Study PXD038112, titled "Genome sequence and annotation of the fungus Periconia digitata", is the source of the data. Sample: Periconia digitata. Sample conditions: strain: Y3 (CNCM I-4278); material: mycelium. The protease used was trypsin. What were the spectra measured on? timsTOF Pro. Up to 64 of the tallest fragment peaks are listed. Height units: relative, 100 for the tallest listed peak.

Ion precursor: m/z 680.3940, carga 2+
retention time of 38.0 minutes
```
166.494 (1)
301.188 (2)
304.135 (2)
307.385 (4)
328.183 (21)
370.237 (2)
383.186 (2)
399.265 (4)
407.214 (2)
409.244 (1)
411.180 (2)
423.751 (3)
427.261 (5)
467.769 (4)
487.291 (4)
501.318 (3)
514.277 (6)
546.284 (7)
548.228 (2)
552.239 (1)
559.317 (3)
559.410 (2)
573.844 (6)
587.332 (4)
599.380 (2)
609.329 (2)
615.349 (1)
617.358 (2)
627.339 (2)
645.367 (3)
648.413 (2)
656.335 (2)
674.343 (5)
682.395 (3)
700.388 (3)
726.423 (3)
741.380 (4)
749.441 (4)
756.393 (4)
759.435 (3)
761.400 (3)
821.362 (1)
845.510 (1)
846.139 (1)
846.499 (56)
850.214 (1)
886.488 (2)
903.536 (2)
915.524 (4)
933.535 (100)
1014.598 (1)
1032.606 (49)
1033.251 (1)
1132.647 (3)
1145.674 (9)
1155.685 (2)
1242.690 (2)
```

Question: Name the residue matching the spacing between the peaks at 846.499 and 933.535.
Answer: The spacing comes out at 87.036. That corresponds to serine (S), residue mass 87.032.

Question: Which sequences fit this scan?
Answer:
#1 DVLVSPTFLQLK | 0.99

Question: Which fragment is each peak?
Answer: 648.41 y5, 749.44 y6, 846.50 y7, 423.75 y7++, 933.54 y8, 1032.61 y9, 1145.67 y10, 328.18 b3, 427.26 b4, 514.28 b5, 915.52 y8-H2O, 1014.60 y9-H2O, 409.24 b4-H2O

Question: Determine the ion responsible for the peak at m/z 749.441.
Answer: For m/z 749.441, the assignment is y6: the last 6 residues (TFLQLK), charge 1+.

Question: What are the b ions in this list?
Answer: b3, b4 and b5.

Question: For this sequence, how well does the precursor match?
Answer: With a calculated m/z of 680.3978, the error comes to -5.5 ppm.

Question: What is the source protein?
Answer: Uracil-DNA glycosylase (UNG1, A0A9W4XPJ3), residues 76 to 87.